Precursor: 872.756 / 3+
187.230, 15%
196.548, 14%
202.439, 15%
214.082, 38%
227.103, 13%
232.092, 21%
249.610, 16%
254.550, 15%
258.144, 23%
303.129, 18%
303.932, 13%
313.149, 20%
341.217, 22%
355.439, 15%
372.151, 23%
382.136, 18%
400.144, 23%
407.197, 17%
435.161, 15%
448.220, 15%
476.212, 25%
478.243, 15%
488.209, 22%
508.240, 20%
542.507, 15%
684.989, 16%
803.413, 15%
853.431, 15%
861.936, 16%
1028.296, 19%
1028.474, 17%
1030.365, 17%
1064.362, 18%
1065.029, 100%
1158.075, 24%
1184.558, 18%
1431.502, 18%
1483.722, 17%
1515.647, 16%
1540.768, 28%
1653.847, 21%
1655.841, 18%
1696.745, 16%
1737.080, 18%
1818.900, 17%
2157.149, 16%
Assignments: 407.20 -> y3; 508.24 -> y4; 1184.56 -> y9; 1540.77 -> y13; 1653.85 -> y14; 1065.03 -> y18++; 232.09 -> b3; 303.13 -> b4; 488.21 -> b6; 258.14 -> y2-H2O; 214.08 -> b3-H2O; 400.14 -> b5-NH3; 313.15 -> int. PSQ; 476.21 -> int. PSQY
Putative peptide: SSGANAPSQYITAALRDLYETMEK
Estimated probability: 90%
Molecular formula: C112H178N30O40S | Calculated monoisotopic mass: 2615.2537 Da | Share of listed intensity explained: 43% | Backbone bonds with an ion: 8 of 23 | Protein match: Ubiquitin carboxyl-terminal hydrolase (USP14, A0A671Y160) | Location: 142-165

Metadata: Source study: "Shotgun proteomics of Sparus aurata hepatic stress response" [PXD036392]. The biological material was derived from Sparus aurata. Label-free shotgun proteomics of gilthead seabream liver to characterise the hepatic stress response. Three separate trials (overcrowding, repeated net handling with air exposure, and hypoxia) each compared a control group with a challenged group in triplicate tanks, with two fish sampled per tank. The sample: material: liver; trial: overcrowding; time: 54 days. Digestion of the proteins employed trypsin. The mass spectrometer was Q Exactive.